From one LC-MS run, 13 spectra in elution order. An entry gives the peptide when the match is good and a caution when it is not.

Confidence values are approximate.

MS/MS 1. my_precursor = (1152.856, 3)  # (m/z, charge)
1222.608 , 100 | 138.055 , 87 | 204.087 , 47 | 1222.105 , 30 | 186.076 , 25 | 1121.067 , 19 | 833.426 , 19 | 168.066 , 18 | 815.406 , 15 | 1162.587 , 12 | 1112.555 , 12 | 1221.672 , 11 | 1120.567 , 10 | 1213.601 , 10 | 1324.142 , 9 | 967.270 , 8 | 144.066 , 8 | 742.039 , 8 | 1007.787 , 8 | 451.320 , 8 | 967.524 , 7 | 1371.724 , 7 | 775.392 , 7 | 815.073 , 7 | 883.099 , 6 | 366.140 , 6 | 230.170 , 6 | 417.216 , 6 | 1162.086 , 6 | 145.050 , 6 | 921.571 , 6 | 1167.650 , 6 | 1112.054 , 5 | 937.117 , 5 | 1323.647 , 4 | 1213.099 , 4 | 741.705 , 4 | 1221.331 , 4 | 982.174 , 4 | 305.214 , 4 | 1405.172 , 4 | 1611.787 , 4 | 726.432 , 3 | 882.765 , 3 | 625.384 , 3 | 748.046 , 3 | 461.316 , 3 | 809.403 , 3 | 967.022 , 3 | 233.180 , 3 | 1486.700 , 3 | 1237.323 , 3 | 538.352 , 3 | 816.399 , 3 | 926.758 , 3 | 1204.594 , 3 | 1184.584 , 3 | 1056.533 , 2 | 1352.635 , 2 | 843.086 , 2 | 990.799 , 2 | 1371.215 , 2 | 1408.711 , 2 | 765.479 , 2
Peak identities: 138.055 is ox HexNAc fragment, 204.087 is ox HexNAc, 1222.105 is Y1²⁺, 186.076 is ox HexNAc-H2O, 1121.067 is Y0²⁺ M+1, 833.426 is b4, 168.066 is ox HexNAc-2H2O, 815.406 is Y1³⁺ M+1, 1120.567 is Y0²⁺, 1324.142 is Y2²⁺ M+1, 144.066 is ox HexNAc fragment, 451.320 is y1, 815.073 is Y1³⁺, 883.099 is Y2³⁺ M+1, 366.140 is ox HexHexNAc, 417.216 is b4²⁺, 1323.647 is Y2²⁺, 305.214 is intact tag, 726.432 is y4, 882.765 is Y2³⁺, 625.384 is y3, 461.316 is b1, 538.352 is y2, 816.399 is b4-NH3, 1184.584 is b7, 990.799 is Y4³⁺
Likeliest peptide: [+304.2071]-RC[+57.0215]PDGFFSN[+1216.4229]ETSSK[+304.2071] (high)

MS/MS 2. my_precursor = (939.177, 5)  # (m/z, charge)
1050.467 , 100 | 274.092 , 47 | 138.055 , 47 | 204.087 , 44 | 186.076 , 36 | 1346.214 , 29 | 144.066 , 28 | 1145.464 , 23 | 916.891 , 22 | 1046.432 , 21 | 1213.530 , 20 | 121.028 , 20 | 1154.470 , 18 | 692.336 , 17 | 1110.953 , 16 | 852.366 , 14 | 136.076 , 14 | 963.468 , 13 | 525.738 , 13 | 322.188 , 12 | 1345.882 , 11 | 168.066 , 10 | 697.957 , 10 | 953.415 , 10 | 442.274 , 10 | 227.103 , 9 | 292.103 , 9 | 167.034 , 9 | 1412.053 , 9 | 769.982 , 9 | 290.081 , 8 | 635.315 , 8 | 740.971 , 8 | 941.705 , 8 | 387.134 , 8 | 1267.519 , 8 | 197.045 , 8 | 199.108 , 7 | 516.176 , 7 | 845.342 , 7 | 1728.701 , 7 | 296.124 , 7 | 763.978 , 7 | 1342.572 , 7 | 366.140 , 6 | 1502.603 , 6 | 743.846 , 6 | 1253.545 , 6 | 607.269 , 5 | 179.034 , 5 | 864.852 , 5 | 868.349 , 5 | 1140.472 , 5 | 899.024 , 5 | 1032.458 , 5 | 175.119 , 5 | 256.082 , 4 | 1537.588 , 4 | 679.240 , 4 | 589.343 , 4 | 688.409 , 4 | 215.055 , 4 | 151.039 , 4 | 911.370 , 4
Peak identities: 1050.467 is y9, 274.092 is ox NeuAc-H2O, 138.055 is ox HexNAc fragment, 204.087 is ox HexNAc, 186.076 is ox HexNAc-H2O, 1346.214 is Y0³⁺ M+1, 144.066 is ox HexNAc fragment, 1145.464 is b17-H2O²⁺, 916.891 is b12²⁺, 1046.432 is b15²⁺, 1213.530 is y10, 1154.470 is b17²⁺, 692.336 is y6, 1110.953 is b16²⁺, 852.366 is y7, 136.076 is Y immonium, 963.468 is b5, 525.738 is y9²⁺, 322.188 is y2, 1345.882 is Y0³⁺, 168.066 is ox HexNAc-2H2O, 697.957 is b15³⁺, 953.415 is y8, 442.274 is b1, 227.103 is internal PE, 292.103 is ox NeuAc, 1412.053 is b21²⁺, 769.982 is b17³⁺, 290.081 is internal EC[+57.0215], 635.315 is y5, 740.971 is b16³⁺, 941.705 is b21³⁺, 387.134 is internal PEC[+57.0215], 1267.519 is b19²⁺, 199.108 is internal PT, 516.176 is internal PEC[+57.0215]E, 845.342 is b19³⁺, 1728.701 is y14, 1342.572 is y11, 366.140 is ox HexHexNAc, 1502.603 is y12, 743.846 is b9²⁺, 607.269 is y10²⁺, 864.852 is y14²⁺, 1032.458 is y9-H2O, 175.119 is y1, 679.240 is internal PEC[+57.0215]EY, 589.343 is b2, 688.409 is b3
Likeliest peptide: [+304.2071]-HFVC[+57.0215]DHDRDC[+57.0215]ADGSDESPEC[+57.0215]EYPTC[+57.0215]GPSEFR + O-linked sugar of composition HexNAc1Hex1NeuAc1 (+656.228 Da) (site open) (high)

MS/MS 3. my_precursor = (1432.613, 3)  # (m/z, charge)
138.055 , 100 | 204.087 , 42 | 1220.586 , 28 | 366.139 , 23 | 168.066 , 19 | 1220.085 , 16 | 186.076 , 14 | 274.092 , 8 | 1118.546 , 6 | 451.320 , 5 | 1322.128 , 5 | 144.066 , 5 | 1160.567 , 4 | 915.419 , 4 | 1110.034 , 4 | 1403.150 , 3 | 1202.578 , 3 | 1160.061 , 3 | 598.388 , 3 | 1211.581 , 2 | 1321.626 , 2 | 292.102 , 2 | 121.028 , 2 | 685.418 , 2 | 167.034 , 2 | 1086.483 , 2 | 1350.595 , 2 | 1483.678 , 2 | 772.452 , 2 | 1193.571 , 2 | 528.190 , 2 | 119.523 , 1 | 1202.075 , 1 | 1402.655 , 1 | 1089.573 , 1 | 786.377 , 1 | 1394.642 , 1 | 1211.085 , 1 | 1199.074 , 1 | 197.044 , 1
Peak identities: 138.055 is ox HexNAc fragment, 204.087 is ox HexNAc, 1220.586 is Y1²⁺ M+1, 366.139 is ox HexHexNAc, 168.066 is ox HexNAc-2H2O, 1220.085 is Y1²⁺, 186.076 is ox HexNAc-H2O, 274.092 is ox NeuAc-H2O, 1118.546 is Y0²⁺, 451.320 is y1, 1322.128 is Y2²⁺ M+1, 144.066 is ox HexNAc fragment, 915.419 is b5, 1403.150 is Y3²⁺ M+1, 598.388 is y2, 1321.626 is Y2²⁺, 292.102 is ox NeuAc, 685.418 is y3, 1086.483 is b7, 1350.595 is b9, 1483.678 is Y4²⁺, 772.452 is y4, 528.190 is ox Hex2HexNAc, 1402.655 is Y3²⁺, 786.377 is b4, 1394.642 is Y2+Fuc²⁺
Likeliest peptide: [+304.2071]-GC[+57.0215]TYEGNTYNSSFK[+304.2071], glycosylated (about 2060 Da of glycan, composition uncertain) (high)

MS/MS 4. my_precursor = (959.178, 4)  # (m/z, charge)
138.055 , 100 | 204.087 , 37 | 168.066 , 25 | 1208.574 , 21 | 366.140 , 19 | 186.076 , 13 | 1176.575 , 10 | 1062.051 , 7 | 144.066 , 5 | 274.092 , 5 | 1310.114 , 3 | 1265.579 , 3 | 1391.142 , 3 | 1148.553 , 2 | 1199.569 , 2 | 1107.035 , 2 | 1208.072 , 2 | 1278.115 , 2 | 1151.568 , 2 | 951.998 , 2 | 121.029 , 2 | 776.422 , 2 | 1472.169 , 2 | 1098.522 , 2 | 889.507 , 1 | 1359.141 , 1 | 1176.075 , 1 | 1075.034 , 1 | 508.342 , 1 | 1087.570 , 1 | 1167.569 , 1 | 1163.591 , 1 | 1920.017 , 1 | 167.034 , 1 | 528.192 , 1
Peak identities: no ion series assigned
Likeliest peptide: unknown

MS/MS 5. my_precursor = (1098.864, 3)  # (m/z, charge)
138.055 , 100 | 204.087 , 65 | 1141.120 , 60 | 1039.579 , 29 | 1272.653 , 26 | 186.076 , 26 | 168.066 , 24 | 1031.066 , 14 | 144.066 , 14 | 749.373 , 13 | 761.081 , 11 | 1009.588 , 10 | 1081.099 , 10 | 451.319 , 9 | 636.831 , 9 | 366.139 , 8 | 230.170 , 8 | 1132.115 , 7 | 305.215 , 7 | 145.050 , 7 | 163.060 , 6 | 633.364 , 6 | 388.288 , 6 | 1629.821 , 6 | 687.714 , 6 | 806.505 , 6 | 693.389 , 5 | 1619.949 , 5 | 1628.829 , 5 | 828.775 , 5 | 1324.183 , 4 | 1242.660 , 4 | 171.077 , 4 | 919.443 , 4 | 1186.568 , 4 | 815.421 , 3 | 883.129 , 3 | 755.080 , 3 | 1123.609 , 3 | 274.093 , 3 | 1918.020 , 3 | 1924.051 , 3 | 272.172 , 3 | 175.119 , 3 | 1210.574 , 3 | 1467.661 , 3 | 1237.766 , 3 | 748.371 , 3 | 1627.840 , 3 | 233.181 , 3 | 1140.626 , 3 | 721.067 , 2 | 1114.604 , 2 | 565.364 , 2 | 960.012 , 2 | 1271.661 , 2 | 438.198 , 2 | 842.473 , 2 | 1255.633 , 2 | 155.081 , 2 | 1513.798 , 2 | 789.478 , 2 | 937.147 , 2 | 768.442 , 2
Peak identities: 138.055 is ox HexNAc fragment, 204.087 is ox HexNAc, 1141.120 is Y1²⁺, 1039.579 is Y0²⁺, 1272.653 is b8, 186.076 is ox HexNAc-H2O, 168.066 is ox HexNAc-2H2O, 144.066 is ox HexNAc fragment, 761.081 is Y1³⁺, 451.319 is y1, 636.831 is b8²⁺, 366.139 is ox HexHexNAc, 305.215 is intact tag, 633.364 is b3, 806.505 is y5, 693.389 is Y0³⁺, 828.775 is Y2³⁺, 1242.660 is Y2²⁺, 1627.840 is b12, 565.364 is y2, 1255.633 is b8-NH3, 1513.798 is b11, 789.478 is y5-NH3
Likeliest peptide: [+304.2071]-GRDIYTFDGALN[+1216.4229]K[+304.2071] (high)

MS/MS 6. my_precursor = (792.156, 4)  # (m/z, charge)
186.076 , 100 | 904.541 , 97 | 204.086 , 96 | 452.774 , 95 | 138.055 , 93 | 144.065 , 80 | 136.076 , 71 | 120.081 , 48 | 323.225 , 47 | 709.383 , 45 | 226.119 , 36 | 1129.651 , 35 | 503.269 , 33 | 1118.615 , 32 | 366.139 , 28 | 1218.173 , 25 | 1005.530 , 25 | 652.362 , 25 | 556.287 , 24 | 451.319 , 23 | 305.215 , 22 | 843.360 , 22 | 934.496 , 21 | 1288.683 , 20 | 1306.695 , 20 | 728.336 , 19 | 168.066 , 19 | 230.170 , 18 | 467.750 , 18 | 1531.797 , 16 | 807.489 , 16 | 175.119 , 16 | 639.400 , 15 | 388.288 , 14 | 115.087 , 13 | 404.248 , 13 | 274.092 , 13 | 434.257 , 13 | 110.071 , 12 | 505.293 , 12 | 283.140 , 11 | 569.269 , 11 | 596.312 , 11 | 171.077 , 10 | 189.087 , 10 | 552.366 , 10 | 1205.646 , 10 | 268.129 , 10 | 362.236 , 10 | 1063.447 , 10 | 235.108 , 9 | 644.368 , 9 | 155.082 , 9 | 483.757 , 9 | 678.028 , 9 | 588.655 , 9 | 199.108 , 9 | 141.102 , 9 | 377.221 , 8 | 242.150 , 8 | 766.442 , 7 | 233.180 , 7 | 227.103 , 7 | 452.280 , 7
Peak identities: 186.076 is ox HexNAc-H2O, 904.541 is y6, 204.086 is ox HexNAc, 452.774 is y6²⁺, 138.055 is ox HexNAc fragment, 144.065 is ox HexNAc fragment, 120.081 is F immonium, 709.383 is b4, 226.119 is internal PQ, 1129.651 is y8, 1118.615 is b8, 366.139 is ox HexHexNAc, 1218.173 is Y0²⁺, 1005.530 is b7, 652.362 is b3, 451.319 is y1, 305.215 is intact tag, 934.496 is b6, 1288.683 is b10-H2O, 1306.695 is b10, 168.066 is ox HexNAc-2H2O, 1531.797 is b12, 807.489 is y5, 639.400 is y3, 404.248 is y5²⁺, 434.257 is b1, 505.293 is b2, 283.140 is internal GPQ, 171.077 is internal ST-H2O, 189.087 is internal ST, 552.366 is y2, 1205.646 is b9, 155.082 is internal GP, 199.108 is internal TP
Likeliest peptide: [+304.2071]-EAFGPQALSTPQPPASTK[+304.2071] and O-linked sugar of composition HexNAc2Hex2 (+730.264 Da), position not fixed by the fragments (high)

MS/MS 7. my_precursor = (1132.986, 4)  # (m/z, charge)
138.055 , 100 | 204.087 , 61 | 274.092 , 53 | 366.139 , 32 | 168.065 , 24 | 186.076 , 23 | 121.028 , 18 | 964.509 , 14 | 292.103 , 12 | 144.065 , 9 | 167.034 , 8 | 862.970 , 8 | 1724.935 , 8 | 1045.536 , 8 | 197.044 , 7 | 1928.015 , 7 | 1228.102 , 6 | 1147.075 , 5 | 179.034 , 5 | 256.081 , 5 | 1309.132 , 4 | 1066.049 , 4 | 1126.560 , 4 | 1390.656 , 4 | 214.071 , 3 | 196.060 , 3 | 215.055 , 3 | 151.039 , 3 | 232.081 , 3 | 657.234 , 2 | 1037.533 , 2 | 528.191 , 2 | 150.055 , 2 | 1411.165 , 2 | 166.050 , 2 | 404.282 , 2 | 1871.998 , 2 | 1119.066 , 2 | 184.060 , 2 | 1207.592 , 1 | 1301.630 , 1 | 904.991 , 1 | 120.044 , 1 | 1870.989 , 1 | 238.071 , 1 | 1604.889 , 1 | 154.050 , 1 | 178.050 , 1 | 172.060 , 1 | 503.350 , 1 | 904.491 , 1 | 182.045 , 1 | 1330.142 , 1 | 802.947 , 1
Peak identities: 138.055 is ox HexNAc fragment, 204.087 is ox HexNAc, 274.092 is ox NeuAc-H2O, 366.139 is ox HexHexNAc, 168.065 is ox HexNAc-2H2O, 186.076 is ox HexNAc-H2O, 964.509 is Y2²⁺, 292.103 is ox NeuAc, 144.065 is ox HexNAc fragment, 862.970 is Y1²⁺, 1724.935 is Y1, 1045.536 is Y3²⁺, 1928.015 is Y2, 1126.560 is Y4²⁺, 657.234 is ox HexHexNAcNeuAc, 1037.533 is Y2+Fuc²⁺, 528.191 is ox Hex2HexNAc, 404.282 is b1, 1871.998 is Y1+Fuc M+1, 1207.592 is Y5²⁺, 1870.989 is Y1+Fuc, 503.350 is b2
Likeliest peptide: [+304.2071]-VVAEN[+3007.0580]ITQTSR (high)

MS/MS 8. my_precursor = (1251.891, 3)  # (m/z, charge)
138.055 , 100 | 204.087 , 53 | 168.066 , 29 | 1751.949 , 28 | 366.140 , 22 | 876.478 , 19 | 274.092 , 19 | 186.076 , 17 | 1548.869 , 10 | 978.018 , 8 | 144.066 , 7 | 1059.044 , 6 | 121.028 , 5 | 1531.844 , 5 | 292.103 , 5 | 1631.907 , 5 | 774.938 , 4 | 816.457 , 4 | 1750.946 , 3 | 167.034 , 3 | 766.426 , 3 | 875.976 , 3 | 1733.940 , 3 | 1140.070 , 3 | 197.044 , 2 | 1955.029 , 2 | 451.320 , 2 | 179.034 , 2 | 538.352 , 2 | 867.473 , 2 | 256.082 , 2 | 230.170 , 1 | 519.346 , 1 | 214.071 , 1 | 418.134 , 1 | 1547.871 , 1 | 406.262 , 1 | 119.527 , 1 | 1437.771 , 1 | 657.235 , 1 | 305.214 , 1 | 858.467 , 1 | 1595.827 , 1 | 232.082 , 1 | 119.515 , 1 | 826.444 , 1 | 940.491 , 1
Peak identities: 138.055 is ox HexNAc fragment, 204.087 is ox HexNAc, 168.066 is ox HexNAc-2H2O, 1751.949 is Y1, 366.140 is ox HexHexNAc, 876.478 is Y1²⁺, 274.092 is ox NeuAc-H2O, 186.076 is ox HexNAc-H2O, 1548.869 is Y0, 978.018 is Y2²⁺, 144.066 is ox HexNAc fragment, 1059.044 is Y3²⁺, 292.103 is ox NeuAc, 774.938 is Y0²⁺, 1140.070 is Y4²⁺, 1955.029 is Y2, 451.320 is y1, 538.352 is y2, 519.346 is b2, 406.262 is b1, 657.235 is ox HexHexNAcNeuAc, 305.214 is intact tag, 826.444 is b4, 940.491 is b5
Likeliest peptide: [+304.2071]-TLFC[+57.0215]N[+2204.7724]ASK[+304.2071] (high)

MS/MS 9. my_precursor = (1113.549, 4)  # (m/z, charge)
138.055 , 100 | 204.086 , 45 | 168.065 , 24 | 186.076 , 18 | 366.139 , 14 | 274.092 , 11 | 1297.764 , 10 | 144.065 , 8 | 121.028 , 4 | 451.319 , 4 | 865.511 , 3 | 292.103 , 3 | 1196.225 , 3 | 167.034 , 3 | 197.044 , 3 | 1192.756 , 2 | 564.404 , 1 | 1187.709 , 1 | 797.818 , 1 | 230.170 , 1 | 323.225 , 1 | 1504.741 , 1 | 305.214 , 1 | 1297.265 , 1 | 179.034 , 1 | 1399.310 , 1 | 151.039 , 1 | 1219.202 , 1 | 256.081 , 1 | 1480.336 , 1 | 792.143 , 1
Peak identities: 138.055 is ox HexNAc fragment, 204.086 is ox HexNAc, 168.065 is ox HexNAc-2H2O, 186.076 is ox HexNAc-H2O, 366.139 is ox HexHexNAc, 274.092 is ox NeuAc-H2O, 1297.764 is Y1²⁺, 144.065 is ox HexNAc fragment, 451.319 is y1, 865.511 is Y1³⁺, 292.103 is ox NeuAc, 1196.225 is Y0²⁺, 1192.756 is b5, 564.404 is y2, 797.818 is Y0³⁺, 305.214 is intact tag, 1399.310 is Y2²⁺, 1480.336 is Y3²⁺
Likeliest peptide: [+304.2071]-K[+304.2071]LNLDGSNYTLLK[+304.2071] with an N-glycan of about 2060 Da, composition not settled (high)

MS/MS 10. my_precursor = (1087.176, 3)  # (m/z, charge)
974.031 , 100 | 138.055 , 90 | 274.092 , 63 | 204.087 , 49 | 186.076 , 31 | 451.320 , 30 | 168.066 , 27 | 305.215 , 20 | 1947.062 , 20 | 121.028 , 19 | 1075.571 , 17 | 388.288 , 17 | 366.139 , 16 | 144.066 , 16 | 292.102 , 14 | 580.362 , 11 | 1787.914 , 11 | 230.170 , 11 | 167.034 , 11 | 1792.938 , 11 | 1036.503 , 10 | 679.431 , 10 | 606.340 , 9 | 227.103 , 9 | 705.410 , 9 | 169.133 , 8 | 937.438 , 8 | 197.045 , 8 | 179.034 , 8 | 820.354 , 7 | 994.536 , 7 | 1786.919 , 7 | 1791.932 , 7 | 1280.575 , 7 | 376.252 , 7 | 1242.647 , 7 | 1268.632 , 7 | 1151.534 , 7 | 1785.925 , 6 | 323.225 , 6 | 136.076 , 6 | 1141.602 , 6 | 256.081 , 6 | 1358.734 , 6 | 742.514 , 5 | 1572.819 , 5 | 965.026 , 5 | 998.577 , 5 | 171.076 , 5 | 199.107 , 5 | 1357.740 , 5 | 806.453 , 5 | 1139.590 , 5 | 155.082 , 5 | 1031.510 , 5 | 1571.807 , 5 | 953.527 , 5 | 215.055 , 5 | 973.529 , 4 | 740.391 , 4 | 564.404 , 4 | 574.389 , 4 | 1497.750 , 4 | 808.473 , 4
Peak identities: 974.031 is Y0²⁺, 138.055 is ox HexNAc fragment, 274.092 is ox NeuAc-H2O, 204.087 is ox HexNAc, 186.076 is ox HexNAc-H2O, 451.320 is y1, 168.066 is ox HexNAc-2H2O, 305.215 is intact tag, 1947.062 is Y0, 1075.571 is Y1²⁺, 366.139 is ox HexHexNAc, 144.066 is ox HexNAc fragment, 292.102 is ox NeuAc, 580.362 is y2, 679.431 is y3, 606.340 is b3, 705.410 is b4, 994.536 is y6, 376.252 is b1, 1242.647 is y8, 1268.632 is b9, 1141.602 is y7, 1572.819 is y11 M+1, 806.453 is b5, 1139.590 is b8, 1571.807 is y11, 953.527 is b6, 808.473 is y4
Likeliest peptide: [+304.2071]-ATEVTFGEEVEK[+304.2071] + O-linked sugar of composition HexNAc2Hex2NeuAc2 (+1312.455 Da) (site open) (high)

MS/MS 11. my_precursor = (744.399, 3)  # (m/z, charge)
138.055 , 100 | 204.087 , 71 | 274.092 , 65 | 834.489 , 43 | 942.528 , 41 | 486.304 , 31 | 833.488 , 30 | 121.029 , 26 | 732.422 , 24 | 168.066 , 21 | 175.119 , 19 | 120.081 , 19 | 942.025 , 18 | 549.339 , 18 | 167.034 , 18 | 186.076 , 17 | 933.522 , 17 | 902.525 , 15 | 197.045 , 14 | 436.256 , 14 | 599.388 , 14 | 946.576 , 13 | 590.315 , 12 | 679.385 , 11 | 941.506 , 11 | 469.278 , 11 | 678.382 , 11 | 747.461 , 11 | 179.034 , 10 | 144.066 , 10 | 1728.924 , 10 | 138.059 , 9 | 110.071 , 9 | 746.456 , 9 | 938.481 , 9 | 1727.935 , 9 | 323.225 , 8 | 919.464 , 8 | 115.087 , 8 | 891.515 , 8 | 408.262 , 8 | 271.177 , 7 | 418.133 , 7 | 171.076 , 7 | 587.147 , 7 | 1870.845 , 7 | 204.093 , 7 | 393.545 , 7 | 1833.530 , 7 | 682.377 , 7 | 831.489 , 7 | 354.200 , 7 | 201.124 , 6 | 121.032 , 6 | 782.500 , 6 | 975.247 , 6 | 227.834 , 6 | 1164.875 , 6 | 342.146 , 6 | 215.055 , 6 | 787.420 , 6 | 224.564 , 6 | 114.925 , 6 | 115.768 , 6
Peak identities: 138.055 is ox HexNAc fragment, 204.087 is ox HexNAc, 834.489 is b4, 168.066 is ox HexNAc-2H2O, 175.119 is y1, 186.076 is ox HexNAc-H2O, 933.522 is Y0²⁺, 436.256 is b1, 590.315 is y6, 678.382 is b3, 144.066 is ox HexNAc fragment, 408.262 is a1, 682.377 is b9²⁺, 787.420 is y8-NH3
Likeliest peptide: [+304.2071]-MEIRLDTLSASLGR with O-linked sugar of composition HexNAc1Hex1 (+365.132 Da); the site is not settled (high)

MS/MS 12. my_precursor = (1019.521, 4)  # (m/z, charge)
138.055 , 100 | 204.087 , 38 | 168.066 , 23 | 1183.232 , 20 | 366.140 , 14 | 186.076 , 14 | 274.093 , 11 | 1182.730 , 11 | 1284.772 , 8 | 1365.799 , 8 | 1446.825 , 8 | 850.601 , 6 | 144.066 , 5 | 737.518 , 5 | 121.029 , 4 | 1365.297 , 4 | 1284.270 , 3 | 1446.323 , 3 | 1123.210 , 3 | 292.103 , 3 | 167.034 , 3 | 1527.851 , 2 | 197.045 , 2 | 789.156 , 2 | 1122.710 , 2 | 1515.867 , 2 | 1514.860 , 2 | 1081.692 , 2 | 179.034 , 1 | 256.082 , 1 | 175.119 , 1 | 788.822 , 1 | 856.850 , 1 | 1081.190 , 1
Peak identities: 138.055 is ox HexNAc fragment, 204.087 is ox HexNAc, 168.066 is ox HexNAc-2H2O, 1183.232 is Y1²⁺ M+1, 366.140 is ox HexHexNAc, 186.076 is ox HexNAc-H2O, 274.093 is ox NeuAc-H2O, 1182.730 is Y1²⁺, 1284.772 is Y2²⁺ M+1, 1365.799 is Y3²⁺ M+1, 1446.825 is Y4²⁺ M+1, 850.601 is b2, 144.066 is ox HexNAc fragment, 737.518 is b1, 1365.297 is Y3²⁺, 1284.270 is Y2²⁺, 1446.323 is Y4²⁺, 292.103 is ox NeuAc, 789.156 is Y1³⁺ M+1, 1081.692 is Y0²⁺ M+1, 175.119 is y1, 788.822 is Y1³⁺, 1081.190 is Y0²⁺
Likeliest peptide: [+304.2071]-K[+304.2071]LPPGLLAN[+1913.6770]FTLLR (high)

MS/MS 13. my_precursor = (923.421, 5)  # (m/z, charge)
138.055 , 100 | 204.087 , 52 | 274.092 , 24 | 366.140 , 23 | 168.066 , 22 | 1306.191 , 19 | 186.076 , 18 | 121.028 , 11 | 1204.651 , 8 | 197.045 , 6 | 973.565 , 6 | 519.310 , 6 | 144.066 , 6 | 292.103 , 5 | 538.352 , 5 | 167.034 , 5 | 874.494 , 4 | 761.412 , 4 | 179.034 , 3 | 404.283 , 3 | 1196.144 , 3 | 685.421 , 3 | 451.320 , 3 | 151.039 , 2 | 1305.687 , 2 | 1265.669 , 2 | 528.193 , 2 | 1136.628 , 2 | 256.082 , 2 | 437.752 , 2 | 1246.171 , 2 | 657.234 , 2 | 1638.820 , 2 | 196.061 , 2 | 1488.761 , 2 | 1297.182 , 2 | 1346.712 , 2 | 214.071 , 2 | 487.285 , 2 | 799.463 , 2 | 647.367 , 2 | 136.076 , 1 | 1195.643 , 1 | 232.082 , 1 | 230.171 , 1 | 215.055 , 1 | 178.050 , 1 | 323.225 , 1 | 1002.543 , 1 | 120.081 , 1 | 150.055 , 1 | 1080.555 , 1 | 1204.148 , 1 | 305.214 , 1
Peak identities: no ion series assigned
Likeliest peptide: none found

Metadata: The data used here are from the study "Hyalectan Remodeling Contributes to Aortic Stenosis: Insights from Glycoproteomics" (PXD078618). The sample is from Homo sapiens. The proteins underwent trypsin digestion. How were the spectra acquired? On Orbitrap Ascend, using HCD.